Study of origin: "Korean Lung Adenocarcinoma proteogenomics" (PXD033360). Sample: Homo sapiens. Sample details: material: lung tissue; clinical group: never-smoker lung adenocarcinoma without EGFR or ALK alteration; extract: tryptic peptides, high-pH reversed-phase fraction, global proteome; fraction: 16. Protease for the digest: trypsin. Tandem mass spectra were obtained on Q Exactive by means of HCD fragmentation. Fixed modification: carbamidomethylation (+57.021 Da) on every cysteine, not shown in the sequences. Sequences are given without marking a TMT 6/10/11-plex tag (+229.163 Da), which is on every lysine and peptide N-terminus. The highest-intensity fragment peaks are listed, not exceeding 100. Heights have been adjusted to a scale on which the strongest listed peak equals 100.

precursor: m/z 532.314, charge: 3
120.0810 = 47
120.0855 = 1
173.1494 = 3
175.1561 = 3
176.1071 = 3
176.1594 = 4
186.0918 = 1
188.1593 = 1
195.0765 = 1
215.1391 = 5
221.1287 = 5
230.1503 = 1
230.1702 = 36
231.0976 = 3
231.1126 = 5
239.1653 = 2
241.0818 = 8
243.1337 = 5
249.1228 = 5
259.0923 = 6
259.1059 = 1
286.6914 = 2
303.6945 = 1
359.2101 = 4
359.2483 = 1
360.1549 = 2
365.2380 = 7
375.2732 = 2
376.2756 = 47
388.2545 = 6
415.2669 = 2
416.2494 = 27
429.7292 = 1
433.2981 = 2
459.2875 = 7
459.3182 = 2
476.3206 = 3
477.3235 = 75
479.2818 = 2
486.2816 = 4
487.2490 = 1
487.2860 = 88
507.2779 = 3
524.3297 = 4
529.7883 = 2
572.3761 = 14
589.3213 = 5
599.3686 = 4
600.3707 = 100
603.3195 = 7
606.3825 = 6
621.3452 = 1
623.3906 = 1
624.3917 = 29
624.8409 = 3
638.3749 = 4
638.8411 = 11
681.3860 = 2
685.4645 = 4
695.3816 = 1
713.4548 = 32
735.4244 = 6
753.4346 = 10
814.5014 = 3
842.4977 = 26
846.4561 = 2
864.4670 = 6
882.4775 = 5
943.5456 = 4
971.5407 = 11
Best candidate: WAIIEEFTK [secure, 99%]
Chemical formula: C71[13C]8H121N13[15N]2O19
Explained intensity: 86%
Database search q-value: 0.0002
Protein's organism: Homo sapiens
Precursor neutral mass: 1593.920 Da
Peak annotations: 376.2756: y1, 477.3235: y2, 239.1653: y2++, 624.3917: y3, 753.4346: y4, 882.4775: y5, 416.2494: b1, 487.2860: b2, 600.3707: b3, 713.4548: b4, 842.4977: b5, 971.5407: b6, 359.2483: y1-NH3, 606.3825: y3-H2O, 303.6945: y3-H2O++, 735.4244: y4-H2O, 864.4670: y5-H2O, 388.2545: a1, 459.2875: a2, 572.3761: a3, 685.4645: a4, 814.5014: a5, 943.5456: a6, 215.1391: int. IE-CO, 221.1287: int. FT-CO, 231.0976: int. EE-CO, 231.1126: int. FT-H2O, 241.0818: int. EE-H2O, 243.1337: int. IE, 249.1228: int. FT, 259.0923: int. EE, 120.0810: imm(F), 230.1702: tag ion